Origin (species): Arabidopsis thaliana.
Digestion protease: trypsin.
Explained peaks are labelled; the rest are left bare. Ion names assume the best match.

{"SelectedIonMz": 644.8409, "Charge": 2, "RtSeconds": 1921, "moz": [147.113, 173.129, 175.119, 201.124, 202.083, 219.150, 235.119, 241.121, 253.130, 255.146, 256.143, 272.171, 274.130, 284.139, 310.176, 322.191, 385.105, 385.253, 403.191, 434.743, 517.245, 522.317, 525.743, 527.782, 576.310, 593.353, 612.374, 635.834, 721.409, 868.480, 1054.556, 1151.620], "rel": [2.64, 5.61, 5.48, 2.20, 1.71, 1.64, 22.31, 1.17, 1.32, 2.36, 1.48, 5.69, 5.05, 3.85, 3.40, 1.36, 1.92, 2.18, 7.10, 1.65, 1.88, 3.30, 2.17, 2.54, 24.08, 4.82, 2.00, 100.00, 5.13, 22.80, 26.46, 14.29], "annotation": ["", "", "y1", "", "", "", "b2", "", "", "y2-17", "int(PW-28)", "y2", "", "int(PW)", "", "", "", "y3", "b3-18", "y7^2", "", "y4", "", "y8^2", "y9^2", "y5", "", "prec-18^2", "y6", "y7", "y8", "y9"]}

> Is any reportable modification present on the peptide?
None.

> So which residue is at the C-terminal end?
Arginine, R.

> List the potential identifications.
HPWFQAHLPR (99%)

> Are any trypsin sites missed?
Missed cleavages: none.

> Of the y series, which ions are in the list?
y1, y2, y3, y4, y5, y6, y7, y8 and y9.

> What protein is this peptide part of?
SNF1-related protein kinase catalytic subunit alpha KIN10 (KIN10, Q38997), residues 268 to 277 (other genes whose proteins hold it: 3).

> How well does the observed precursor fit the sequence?
m/z calculated: 644.8385. Resulting error: +3.7 ppm.